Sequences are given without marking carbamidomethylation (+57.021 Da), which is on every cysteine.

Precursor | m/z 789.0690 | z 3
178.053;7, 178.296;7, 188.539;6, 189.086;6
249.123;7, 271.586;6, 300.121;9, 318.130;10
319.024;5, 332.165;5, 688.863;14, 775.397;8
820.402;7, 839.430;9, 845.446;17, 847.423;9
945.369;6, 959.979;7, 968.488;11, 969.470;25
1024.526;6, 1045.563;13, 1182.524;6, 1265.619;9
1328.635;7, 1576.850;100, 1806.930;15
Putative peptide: STELQISNVKFEDVGGNDATLK (confidence 0.90)
Molecular formula: C101H165N27O38; Precursor error: +1.8 ppm; Explained intensity: 26%; Cleavages seen: 7 of 21; Taxon: Mus musculus; Neutral mass: 2364.185 Da; Order not shown by the fragments: S1-T2, L4-Q5, S7-K10, F11-E12, D13-V14, G15-K22
Ions assigned:
178.053;7 ?, 178.296;7 ?, 188.539;6 ?, 189.086;6 b2
249.123;7 ?, 271.586;6 ?, 300.121;9 b3-H2O, 318.130;10 b3
319.024;5 ?, 332.165;5 ?, 688.863;14 b12 2+, 775.397;8 y8
820.402;7 ?, 839.430;9 ?, 845.446;17 ?, 847.423;9 y16 2+
945.369;6 ?, 959.979;7 ?, 968.488;11 ?, 969.470;25 ?
1024.526;6 y19 2+, 1045.563;13 ?, 1182.524;6 ?, 1265.619;9 y12
1328.635;7 ?, 1576.850;100 ?, 1806.930;15 y17

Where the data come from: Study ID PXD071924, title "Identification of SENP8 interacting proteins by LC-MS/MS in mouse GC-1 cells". The sample under study is from Mus musculus. Experimental condition: strain: GC-1 spermatogonial cell line; material: cell lysate; genotype: Flag-SENP8 overexpression; extract: anti-Flag immunoprecipitation, in-gel digest. Proteins were proteolysed with trypsin. The peptides were measured on Orbitrap Fusion Lumos. Note that fragments of known charge are reported as if singly charged.